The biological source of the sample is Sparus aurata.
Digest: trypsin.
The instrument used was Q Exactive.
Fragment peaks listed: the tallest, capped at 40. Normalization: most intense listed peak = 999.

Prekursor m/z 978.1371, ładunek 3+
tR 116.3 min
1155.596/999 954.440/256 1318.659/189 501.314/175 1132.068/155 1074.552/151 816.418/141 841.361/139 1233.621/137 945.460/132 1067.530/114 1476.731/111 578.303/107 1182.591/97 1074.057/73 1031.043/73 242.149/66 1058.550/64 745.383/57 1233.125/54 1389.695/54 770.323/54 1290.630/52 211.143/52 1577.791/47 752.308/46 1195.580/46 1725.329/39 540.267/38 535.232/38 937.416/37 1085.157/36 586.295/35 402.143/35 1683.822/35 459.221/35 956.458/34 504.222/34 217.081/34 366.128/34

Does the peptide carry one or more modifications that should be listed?
Yes, the peptide carries carbamidomethylation on C11.

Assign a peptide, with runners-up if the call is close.
EHNQNFAILQC(+57.02)TSAYPLEAEDVNLR
Chance of being right: 99%

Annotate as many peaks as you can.
m/z 1155.596: y10
m/z 954.440: b8
m/z 1318.659: y11
m/z 501.314: y4
m/z 816.418: y7
m/z 841.361: b7
m/z 945.460: y8
m/z 1067.530: b9
m/z 1476.731: y13
m/z 578.303: y10(2+)
m/z 242.149: LQ internal
m/z 1058.550: y9
m/z 745.383: y6
m/z 1389.695: y12
m/z 770.323: b6
m/z 211.143: PL internal
m/z 1577.791: y14
m/z 752.308: b6-H2O
m/z 1195.580: b10
m/z 540.267: PLEAE internal
m/z 937.416: b8-NH3
m/z 504.222: NQNF internal